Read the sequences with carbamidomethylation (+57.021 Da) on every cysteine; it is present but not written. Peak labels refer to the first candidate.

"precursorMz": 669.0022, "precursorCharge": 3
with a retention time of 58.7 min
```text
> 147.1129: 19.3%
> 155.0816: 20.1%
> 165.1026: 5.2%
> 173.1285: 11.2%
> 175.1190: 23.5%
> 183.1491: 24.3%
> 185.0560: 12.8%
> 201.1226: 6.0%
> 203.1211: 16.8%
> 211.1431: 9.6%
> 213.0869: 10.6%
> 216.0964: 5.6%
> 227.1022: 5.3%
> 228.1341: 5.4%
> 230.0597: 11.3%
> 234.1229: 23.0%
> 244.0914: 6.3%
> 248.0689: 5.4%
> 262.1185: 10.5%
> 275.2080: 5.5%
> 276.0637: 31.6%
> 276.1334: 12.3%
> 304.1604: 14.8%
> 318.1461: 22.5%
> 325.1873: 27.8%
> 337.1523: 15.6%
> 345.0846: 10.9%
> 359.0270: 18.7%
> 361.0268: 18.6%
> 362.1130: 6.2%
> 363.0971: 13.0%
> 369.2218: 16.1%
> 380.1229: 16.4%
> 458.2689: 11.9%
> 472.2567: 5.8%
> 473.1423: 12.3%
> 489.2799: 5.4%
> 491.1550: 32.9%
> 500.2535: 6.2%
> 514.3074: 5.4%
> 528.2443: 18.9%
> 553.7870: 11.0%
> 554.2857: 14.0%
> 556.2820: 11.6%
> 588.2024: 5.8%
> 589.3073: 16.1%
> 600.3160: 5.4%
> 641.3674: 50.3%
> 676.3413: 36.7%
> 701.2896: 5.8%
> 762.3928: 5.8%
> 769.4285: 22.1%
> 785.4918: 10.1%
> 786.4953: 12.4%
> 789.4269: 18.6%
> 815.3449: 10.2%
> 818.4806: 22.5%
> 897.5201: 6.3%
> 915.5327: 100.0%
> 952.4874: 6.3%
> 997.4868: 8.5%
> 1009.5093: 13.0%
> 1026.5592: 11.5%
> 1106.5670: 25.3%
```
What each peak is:
y1+ +K	147.1129
y2+ +K	275.2080
y7+	818.4806
y8+ +P	915.5327
y8++	458.2689
b2+ +CD	276.0637
b3+ +S	363.0971
b4+ +Q	491.1550
b5+ +P	588.2024
b6+ +I	701.2896
y8-H2O+	897.5201
y9-NH3+	1026.5592
b3-H2O+	345.0846
b4-H2O+	473.1423
a2+	248.0689
int PIN	325.1873
int PINF	472.2567
int PPTTM	528.2443
int PINFQ	600.3160
Sequence: CDSQPINFQPPTTMIKK
Probability: 99%
Not ruled out: none found
Molecular formula: C87H141N23O27S2; Theoretical neutral mass: 2003.9809 Da; Error: +1.9 ppm; Explained intensity: 36%; Measured neutral mass: 2003.985 Da; Order not fixed by the main ion series: C1-D2, N7-Q9, P11-I15

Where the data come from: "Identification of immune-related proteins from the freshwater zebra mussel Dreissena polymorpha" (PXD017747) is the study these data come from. The biological source of the sample is Dreissena polymorpha. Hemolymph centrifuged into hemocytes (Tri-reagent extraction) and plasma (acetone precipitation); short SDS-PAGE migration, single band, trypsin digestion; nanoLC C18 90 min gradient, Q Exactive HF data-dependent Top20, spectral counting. The proteins underwent trypsin digestion. Tandem mass spectra were obtained on Q Exactive HF.